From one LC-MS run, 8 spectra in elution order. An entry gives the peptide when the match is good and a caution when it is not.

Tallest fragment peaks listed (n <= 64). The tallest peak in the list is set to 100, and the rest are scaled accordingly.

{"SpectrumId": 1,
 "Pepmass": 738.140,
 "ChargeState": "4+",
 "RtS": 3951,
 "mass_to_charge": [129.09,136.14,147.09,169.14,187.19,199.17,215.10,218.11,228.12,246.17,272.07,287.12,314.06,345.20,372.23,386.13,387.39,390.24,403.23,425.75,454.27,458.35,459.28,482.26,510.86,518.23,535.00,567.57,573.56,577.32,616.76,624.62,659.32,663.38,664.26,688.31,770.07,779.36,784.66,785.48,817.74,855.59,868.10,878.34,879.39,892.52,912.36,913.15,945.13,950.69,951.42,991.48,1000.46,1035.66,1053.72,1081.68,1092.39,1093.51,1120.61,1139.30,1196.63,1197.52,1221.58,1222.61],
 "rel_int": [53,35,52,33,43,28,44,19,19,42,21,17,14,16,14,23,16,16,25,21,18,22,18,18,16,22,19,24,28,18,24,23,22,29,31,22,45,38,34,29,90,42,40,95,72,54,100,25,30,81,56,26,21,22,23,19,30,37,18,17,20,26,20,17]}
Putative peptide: VDGNLVVRPYTPVSSDDNKGYVDLVVK selected as M+1
P(correct): 99%
Other contenders: n/a
Mods: none
Bonds covered: 15 of 26
Species: Xenopus laevis
Matched peaks: 912.36 [y25³⁺]; 817.74 [y22³⁺]; 950.69 [y26³⁺ or b9]; 892.52 [y8]; 129.09 [y1-H2O]; 147.09 [y1]; 770.07 [y14²⁺]; 215.10 [b2]; 187.19 [a2]; 246.17 [y2]; 868.10 [y16²⁺]; 136.14 [immonium Y]; 784.66 [y21³⁺]; 1197.52 [b11-NH3]; 386.13 [b4]; 458.35 [y4]; 1000.46 [y18²⁺]; 272.07 [b3]; 1196.63 [b11-H2O]; 228.12 [y2-H2O]; 482.26 [b5-NH3]; 1139.30 [b21²⁺]; 510.86 [y9²⁺]; 345.20 [y3]

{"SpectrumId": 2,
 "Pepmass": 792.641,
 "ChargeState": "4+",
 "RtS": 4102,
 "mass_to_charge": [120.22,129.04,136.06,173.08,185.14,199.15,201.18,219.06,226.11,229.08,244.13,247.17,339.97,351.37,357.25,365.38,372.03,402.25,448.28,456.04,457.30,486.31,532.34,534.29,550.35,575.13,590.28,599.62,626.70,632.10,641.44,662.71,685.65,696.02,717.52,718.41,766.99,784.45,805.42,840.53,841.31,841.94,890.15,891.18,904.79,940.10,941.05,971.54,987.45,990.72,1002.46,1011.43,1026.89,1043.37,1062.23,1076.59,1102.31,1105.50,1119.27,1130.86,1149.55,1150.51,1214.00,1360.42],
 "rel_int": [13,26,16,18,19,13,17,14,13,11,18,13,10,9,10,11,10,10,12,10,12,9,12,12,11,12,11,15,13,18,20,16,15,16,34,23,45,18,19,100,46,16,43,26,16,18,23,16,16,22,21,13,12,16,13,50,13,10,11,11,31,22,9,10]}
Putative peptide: NKENDENSGPTTTVFVGNISEKASDMLIR selected as M+1
P(correct): 98%
Other contenders: n/a
Mods: none
Bonds covered: 11 of 28
Matched peaks: 840.53 [y15²⁺]; 766.99 [y14²⁺]; 890.15 [y16²⁺]; 717.52 [y13²⁺]; 1149.55 [y10]; 1150.51 [y10 13C]; 805.42 [y7]; 632.10 [y11²⁺]; 201.18 [y3²⁺]; 120.22 [immonium F]; 226.11 [b2-NH3]; 532.34 [y4]; 372.03 [b3]; 486.31 [b4]

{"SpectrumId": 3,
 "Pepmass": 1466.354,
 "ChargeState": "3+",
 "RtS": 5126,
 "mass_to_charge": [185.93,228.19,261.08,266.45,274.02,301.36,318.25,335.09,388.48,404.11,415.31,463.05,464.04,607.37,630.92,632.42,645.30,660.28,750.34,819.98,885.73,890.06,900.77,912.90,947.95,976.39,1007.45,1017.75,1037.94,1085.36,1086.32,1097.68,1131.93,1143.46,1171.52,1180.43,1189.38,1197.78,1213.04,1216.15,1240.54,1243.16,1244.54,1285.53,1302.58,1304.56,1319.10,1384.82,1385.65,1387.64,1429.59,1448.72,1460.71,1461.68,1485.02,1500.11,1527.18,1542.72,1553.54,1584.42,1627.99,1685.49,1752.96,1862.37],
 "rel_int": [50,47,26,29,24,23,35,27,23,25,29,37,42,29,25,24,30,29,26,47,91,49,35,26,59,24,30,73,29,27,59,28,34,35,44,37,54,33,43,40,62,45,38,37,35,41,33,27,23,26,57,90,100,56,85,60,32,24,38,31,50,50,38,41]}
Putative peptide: FWEVISDEHGIDPTGAYHGDSDLQLERINVYYNEATGGK selected as M+1
P(correct): 35%
Other contenders: FWEVISDEHGIDPTGAYHGDSDLQLERINVYYN[Deamidated]EATGGK (confidence 20%)
Matched peaks, taking the likeliest candidate: 1485.02 [y27²⁺ or y13]; 1240.54 [y22²⁺]; 1171.52 [y21²⁺]; 463.05 [b3]; 1143.46 [b9 or y20²⁺]; 415.31 [y5-H2O]; 1085.36 [y30³⁺ or y19²⁺]; 261.08 [y3]

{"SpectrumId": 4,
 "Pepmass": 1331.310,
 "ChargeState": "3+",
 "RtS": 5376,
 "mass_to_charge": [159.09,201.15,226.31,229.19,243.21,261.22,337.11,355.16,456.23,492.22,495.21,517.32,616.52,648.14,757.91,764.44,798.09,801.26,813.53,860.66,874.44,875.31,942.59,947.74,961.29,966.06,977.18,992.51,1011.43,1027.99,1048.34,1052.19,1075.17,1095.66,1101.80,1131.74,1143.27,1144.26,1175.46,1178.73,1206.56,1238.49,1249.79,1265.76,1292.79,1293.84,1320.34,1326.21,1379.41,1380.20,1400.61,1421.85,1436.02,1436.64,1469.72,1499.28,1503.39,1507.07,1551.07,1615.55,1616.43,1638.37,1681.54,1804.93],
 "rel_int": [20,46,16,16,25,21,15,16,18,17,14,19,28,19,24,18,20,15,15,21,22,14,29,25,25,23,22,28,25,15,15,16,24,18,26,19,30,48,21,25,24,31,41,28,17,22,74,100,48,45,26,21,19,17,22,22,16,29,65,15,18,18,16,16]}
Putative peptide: none found

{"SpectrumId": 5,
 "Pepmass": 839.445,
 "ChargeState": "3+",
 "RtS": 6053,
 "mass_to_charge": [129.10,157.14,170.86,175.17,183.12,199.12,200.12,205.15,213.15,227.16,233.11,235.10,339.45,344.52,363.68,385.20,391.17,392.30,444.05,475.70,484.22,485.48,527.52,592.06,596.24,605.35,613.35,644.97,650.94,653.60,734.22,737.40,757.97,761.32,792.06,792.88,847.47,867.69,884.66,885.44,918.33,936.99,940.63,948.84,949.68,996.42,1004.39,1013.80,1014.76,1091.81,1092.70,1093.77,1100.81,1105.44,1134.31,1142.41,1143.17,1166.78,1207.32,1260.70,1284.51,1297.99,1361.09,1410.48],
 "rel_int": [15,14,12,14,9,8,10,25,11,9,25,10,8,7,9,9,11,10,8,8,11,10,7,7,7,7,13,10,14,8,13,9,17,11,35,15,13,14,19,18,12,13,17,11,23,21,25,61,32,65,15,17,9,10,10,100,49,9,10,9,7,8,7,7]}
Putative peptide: TMTGVEQWPYRAVAQALEVIPR selected as M+1
P(correct): 99%
Other contenders: n/a
Mods: none
Bonds covered: 13 of 21
Matched peaks: 1142.41 [y20²⁺]; 1091.81 [y19²⁺]; 1013.80 [y17²⁺]; 792.06 [y14²⁺]; 205.15 [a2]; 233.11 [b2]; 996.42 [y9]; 175.17 [y1]; 157.14 [y1-H2O]; 613.35 [y5]; 484.22 [y4]; 391.17 [b4]; 948.84 [y16²⁺]; 385.20 [y3]; 363.68 [y6²⁺]; 1166.78 [y11]; 596.24 [y5-NH3]

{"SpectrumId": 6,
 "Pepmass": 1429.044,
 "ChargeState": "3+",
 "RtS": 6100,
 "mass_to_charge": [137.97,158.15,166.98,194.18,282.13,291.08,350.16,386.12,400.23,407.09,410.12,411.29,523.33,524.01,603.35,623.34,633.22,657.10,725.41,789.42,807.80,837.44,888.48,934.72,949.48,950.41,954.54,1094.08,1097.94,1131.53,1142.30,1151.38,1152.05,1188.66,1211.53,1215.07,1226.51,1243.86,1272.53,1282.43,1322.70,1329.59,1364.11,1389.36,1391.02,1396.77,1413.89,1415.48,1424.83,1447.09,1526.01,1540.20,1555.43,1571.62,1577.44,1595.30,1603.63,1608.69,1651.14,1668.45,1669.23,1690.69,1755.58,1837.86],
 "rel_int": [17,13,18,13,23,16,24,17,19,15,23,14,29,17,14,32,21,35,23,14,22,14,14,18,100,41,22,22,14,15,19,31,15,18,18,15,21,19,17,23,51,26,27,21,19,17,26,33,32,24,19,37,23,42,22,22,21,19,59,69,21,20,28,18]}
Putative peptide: no peptide assigned

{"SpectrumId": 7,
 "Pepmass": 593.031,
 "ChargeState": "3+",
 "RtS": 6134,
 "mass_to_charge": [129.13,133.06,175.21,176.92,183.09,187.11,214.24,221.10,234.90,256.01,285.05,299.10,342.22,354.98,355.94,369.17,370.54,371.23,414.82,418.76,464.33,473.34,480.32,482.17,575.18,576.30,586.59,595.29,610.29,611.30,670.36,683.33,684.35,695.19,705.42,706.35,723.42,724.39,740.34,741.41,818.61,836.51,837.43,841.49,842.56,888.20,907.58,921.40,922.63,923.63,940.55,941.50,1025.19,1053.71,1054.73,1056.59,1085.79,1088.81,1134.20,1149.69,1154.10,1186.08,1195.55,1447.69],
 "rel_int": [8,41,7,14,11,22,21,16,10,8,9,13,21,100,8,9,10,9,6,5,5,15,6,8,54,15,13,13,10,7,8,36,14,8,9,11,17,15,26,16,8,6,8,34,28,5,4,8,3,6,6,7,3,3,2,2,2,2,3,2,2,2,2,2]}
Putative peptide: QLPTGLLLVTGPLAINR selected as M+1
P(correct): 99%
Other contenders: n/a
Mods: none
Bonds covered: 8 of 16
Matched peaks: 683.33 [y6]; 841.49 [y8]; 740.34 [y7]; 342.22 [y6²⁺]; 214.24 [a2]; 723.42 [b7]; 741.41 [y7 13C]; 473.34 [y4]; 684.35 [y6 13C]; 706.35 [b7-NH3]; 610.29 [b6]; 705.42 [b7-H2O]; 175.21 [y1]; 836.51 [b8]; 940.55 [y9]; 480.32 [b5-NH3]; 418.76 [b8²⁺]; 1053.71 [y10]; 1054.73 [y10 13C]

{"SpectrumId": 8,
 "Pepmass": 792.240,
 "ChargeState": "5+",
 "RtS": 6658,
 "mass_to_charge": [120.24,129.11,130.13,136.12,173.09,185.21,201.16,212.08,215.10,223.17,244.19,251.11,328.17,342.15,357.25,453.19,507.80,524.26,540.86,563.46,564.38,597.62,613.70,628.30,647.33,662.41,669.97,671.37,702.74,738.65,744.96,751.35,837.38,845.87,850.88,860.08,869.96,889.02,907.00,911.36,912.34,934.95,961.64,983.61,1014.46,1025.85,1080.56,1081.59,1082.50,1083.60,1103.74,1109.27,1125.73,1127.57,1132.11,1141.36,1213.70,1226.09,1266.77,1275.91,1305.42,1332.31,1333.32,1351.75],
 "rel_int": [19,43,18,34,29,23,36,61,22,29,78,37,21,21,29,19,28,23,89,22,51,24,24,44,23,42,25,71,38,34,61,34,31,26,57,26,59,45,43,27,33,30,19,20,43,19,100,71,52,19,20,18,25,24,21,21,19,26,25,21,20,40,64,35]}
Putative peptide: HIQLAVRNDDELAKLFEGVTIADGGVLPNIQSALLPK selected as M+2
P(correct): 98%
Other contenders: n/a
Mods: none
Bonds covered: 15 of 36
Matched peaks: 1080.56 [y10]; 540.86 [y10²⁺]; 244.19 [y2]; 1081.59 [y10 13C]; 889.02 [y26³⁺]; 628.30 [y6]; 129.11 [y1-H2O]; 662.41 [b6]; 1332.31 [b25²⁺]; 702.74 [b12²⁺]; 251.11 [b2]; 738.65 [b13²⁺]; 357.25 [y3]; 223.17 [a2]; 1125.73 [b20²⁺]; 597.62 [y11²⁺]; 524.26 [b9²⁺ or y5-NH3]; 563.46 [b5]; 983.61 [y9]; 1025.85 [b18²⁺]; 120.24 [immonium F]

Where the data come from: The sample material stems from Xenopus laevis. Conditions of this sample: material: egg extract; extract: biotinylated H3.3 N-terminal tail peptide pull-down, streptavidin beads. The proteins had been digested by trypsin. Fragment spectra were generated by HCD and measured on Orbitrap Fusion. Fragment m/z values are accurate only to about 0.5.